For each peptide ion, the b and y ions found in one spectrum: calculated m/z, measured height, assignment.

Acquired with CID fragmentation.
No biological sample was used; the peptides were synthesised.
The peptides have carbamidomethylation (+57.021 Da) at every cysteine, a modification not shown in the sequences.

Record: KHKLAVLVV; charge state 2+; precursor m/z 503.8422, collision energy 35
217.155	30 = y2
266.161	20 = b2
339.227	20 = b6(2+)
395.769	90 = b7(2+)
439.795	260 = y8(2+)
445.303	999 = b8(2+)
578.377	20 = b5
677.446	70 = b6
741.523	30 = y7
790.530	80 = b7
878.582	140 = y8
889.598	20 = b8

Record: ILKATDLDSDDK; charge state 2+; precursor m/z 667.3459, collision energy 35
227.175	30 = b2
262.140	160 = y2
355.270	40 = b3
426.307	160 = b4
464.199	180 = y4
527.355	40 = b5
554.262	999 = y10(2+)
579.226	70 = y5
610.804	230 = y11(2+)
642.382	190 = b6
692.310	240 = y6
755.466	40 = b7
807.337	130 = y7
870.493	150 = b8
908.384	410 = y8
979.421	669 = y9
1072.552	170 = b10
1107.516	240 = y10
1187.579	70 = b11
1220.600	10 = y11

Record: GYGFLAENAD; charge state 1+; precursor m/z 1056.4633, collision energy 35
425.182	27 = b4
448.167	13 = y4
519.205	93 = y5
538.266	67 = b5
609.303	146 = b6
632.289	93 = y6
738.346	346 = b7
779.357	53 = y7
836.378	266 = y8
852.389	266 = b8
923.426	999 = b9
999.442	40 = y9

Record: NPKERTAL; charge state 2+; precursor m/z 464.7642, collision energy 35
203.139	80 = y2
235.124	20 = b4(2+)
304.187	270 = y3
340.198	10 = b3
359.216	20 = y6(2+)
363.698	100 = b6(2+)
399.217	999 = b7(2+)
407.743	599 = y7(2+)
625.342	130 = b5
717.425	20 = y6
726.389	160 = b6
797.426	170 = b7
814.478	30 = y7

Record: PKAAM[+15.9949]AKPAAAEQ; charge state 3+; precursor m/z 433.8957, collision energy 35
147.076	80 = y1
258.136	50 = b5(2+)
276.119	10 = y2
357.702	30 = b7(2+)
418.193	20 = y4
477.266	60 = b10(2+)
512.784	140 = b11(2+)
515.265	10 = b5
577.305	999 = b12(2+)
586.283	20 = y6

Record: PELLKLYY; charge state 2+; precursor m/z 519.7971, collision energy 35
182.081	330 = y1
227.103	579 = b2
340.187	300 = b3
345.145	310 = y2
347.729	10 = b6(2+)
406.749	100 = y6(2+)
429.260	470 = b7(2+)
453.271	210 = b4
458.229	60 = y3
471.271	20 = y7(2+)
581.366	110 = b5
586.324	260 = y4
694.450	280 = b6
699.408	400 = y5
812.492	999 = y6
857.513	420 = b7
941.534	180 = y7

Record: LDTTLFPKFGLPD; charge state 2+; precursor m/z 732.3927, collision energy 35
231.098	333 = y2
344.182	23 = y3
431.214	34 = b4
460.747	23 = y8(2+)
517.289	34 = y9(2+)
532.295	23 = b9(2+)
544.298	264 = b5
548.271	34 = y5
560.805	57 = b10(2+)
567.813	34 = y10(2+)
617.348	57 = b11(2+)
618.337	138 = y11(2+)
665.874	333 = b12(2+)
675.851	161 = y12(2+)
676.366	195 = y6
691.366	344 = b6
773.419	723 = y7
788.419	11 = b7
916.514	23 = b8
920.488	655 = y8
1033.572	92 = y9
1063.582	23 = b9
1120.604	23 = b10
1134.619	34 = y10
1233.688	999 = b11
1235.667	57 = y11